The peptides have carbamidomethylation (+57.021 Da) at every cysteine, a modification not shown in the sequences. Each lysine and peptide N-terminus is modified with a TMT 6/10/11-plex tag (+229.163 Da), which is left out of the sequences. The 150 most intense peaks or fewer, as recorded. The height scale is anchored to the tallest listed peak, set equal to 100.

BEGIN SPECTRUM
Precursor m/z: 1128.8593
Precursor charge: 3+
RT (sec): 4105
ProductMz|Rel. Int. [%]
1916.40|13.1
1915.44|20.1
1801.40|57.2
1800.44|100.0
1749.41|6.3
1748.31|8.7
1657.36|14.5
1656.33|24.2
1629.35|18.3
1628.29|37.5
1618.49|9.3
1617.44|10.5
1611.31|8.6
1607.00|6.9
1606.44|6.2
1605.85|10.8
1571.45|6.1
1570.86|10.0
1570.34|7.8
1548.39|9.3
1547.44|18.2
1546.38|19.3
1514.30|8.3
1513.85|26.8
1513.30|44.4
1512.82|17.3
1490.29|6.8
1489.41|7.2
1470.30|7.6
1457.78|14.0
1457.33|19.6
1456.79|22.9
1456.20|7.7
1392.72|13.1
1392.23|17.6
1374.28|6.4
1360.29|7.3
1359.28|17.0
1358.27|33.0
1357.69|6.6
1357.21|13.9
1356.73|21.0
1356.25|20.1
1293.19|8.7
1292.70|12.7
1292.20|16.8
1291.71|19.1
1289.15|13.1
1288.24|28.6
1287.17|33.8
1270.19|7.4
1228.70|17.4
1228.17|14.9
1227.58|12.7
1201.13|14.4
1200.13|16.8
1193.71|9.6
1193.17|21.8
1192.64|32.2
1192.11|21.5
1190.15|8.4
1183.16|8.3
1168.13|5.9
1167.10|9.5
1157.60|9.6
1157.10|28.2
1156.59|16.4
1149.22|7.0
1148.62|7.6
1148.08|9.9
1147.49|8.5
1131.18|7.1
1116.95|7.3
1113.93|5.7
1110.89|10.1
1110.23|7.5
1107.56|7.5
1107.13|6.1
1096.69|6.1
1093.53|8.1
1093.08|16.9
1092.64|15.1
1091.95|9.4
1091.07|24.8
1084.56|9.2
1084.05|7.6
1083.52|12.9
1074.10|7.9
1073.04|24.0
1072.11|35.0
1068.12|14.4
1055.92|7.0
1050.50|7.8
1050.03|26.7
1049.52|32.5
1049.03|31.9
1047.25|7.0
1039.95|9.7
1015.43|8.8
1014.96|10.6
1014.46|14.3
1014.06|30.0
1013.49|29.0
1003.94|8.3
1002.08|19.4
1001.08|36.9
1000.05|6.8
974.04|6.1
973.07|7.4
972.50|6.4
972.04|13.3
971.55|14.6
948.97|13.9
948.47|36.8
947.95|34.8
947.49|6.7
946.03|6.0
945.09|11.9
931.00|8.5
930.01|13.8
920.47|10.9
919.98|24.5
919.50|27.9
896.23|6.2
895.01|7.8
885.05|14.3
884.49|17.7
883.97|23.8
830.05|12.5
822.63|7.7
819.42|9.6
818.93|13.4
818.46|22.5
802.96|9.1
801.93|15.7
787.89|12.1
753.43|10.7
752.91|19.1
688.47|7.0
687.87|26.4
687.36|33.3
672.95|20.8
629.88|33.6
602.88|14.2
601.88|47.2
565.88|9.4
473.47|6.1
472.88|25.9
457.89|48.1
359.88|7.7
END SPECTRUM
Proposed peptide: KQDDADQDMMMAGMASQAAQEAEINAR
Conf.: firm
Mods: only the fixed ones
Calculated monoisotopic mass: 3383.5620 Da
Precursor mass error: -1.7 ppm
Share of listed intensity explained: 39%
From protein: Laminin subunit gamma-1 (LAMC1, P11047)
Organism: Homo sapiens
Neutral mass: 3383.556 Da
Order not shown by the fragments: K1-D3, A5-D6, N25-A26
Interpreted peaks:
359.88 → y3
472.88 → y4
601.88 → y5
602.88 → y5 iso1
629.88 → b7^2+
672.95 → y6
687.36 → b8^2+ or a2
801.93 → y7
802.96 → y7 iso1
830.05 → b3
930.01 → y8
931.00 → y8 iso1
945.09 → b4
946.03 → b4 iso1
948.47 → b13^2+
1001.08 → y9
1002.08 → y9 iso1
1014.06 → b14^2+
1049.52 → b15^2+
1072.11 → y10
1073.04 → y10 iso1
1092.64 → b16^2+
1131.18 → b6
1156.59 → b17^2+
1183.16 → y11-NH3 or b18-H2O^2+
1192.64 → b18^2+
1200.13 → y11
1201.13 → y11 iso1
1228.17 → b19^2+
1270.19 → y12-NH3
1287.17 → y12
1288.24 → y12 iso1
1291.71 → b20^2+
1356.25 → b21^2+ or b8-H2O
1358.27 → y13
1359.28 → y13 iso1
1374.28 → b8
1392.23 → b22^2+
1456.79 → b23^2+
1489.41 → y14
1490.29 → y14 iso1
1513.30 → b24^2+
1546.38 → y15
1547.44 → y15 iso1
1605.85 → b26^2+
1617.44 → y16
1618.49 → y16 iso1
1748.31 → y17

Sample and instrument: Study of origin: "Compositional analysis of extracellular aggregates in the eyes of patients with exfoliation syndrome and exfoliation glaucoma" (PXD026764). The sample comes from Homo sapiens. The sample: material: lens capsule; fraction: 17% acetonitrile elution step. The proteins underwent trypsin digestion. Instrument: Orbitrap Fusion (fragmentation by CID). The fragment scans are low resolution (about ±0.5 m/z).